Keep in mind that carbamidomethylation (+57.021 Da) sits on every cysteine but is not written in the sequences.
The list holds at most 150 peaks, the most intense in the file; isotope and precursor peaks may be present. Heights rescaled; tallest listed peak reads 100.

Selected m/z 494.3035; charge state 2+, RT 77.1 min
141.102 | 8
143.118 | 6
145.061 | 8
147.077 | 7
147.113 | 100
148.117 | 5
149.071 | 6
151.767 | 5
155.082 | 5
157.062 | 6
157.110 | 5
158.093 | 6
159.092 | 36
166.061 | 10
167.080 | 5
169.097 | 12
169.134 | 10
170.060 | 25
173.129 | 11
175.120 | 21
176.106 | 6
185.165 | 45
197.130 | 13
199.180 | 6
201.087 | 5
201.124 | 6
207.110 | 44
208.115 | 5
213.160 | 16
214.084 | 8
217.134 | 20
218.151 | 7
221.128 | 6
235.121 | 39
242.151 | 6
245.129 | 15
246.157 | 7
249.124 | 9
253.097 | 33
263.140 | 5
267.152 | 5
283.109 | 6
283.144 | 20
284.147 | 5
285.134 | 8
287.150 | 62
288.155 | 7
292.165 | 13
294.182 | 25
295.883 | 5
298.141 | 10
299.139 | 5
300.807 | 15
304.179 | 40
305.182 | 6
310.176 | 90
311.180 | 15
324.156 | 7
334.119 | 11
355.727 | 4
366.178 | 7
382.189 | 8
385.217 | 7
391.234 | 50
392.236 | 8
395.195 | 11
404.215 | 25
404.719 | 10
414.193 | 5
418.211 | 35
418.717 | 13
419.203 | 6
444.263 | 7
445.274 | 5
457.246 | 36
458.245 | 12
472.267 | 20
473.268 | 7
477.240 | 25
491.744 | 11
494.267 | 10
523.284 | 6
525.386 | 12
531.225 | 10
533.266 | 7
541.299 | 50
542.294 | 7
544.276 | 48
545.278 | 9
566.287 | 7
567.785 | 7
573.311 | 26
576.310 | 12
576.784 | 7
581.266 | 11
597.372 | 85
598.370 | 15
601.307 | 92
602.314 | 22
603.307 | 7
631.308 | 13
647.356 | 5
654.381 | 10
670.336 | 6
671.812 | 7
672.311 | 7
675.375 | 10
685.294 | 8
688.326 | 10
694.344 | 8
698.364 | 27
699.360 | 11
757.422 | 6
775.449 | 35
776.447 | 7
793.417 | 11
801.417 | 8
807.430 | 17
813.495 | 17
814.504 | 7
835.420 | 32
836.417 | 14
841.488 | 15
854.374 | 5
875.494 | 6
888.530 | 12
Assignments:
y1	147.113
b5	597.372
y3	391.234
a2	185.165
y6	775.449
y2	294.182
a7	813.495
b2	213.160
b7	841.488
b5 isotope	598.370
y7	888.530
y3 isotope	392.236
internal IRD	385.217
y6 isotope	776.447
a7 isotope	814.504
y1 isotope	148.117
Leading candidate: VIIRDPFK (high)
PTMs: none | Error: +1.2 ppm | Explained intensity: 22% | Bonds covered: 5 of 7 | Protein match: Arsenite methyltransferase (As3mt, Q8VHT6) | Location: 335-342 | Taxon: Rattus norvegicus | Observed mass: 986.592 Da | Stretches of unproven order: I3-D5
Likely interfering peptide: FRPAEPHFTSDGSSFYK, charge 4, m/z 493.98; its peaks: b2 304.179, y2 310.176, y3 457.246, b4 472.267, y4 544.276, b5 601.307, y5 631.308, y6 688.326, b6 698.364, b7 835.420

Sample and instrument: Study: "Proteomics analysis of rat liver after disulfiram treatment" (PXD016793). This sample is of Rattus norvegicus origin. The study asks how long-term dietary disulfiram changes the liver proteome in relation to its anti-obesity effects. Male Sprague-Dawley rats were fed standard diet alone or supplemented with a low or high dose of disulfiram for 12 weeks (8 per group). Livers were analysed by label-free proteomics. The sample: strain: Sprague-Dawley; material: liver; treatment: none (standard diet alone); dose: 0 mg/kg body weight; medium: standard diet; time: 12 weeks. Digestion was done with trypsin. The instrument was Q Exactive, and the fragmentation method was HCD.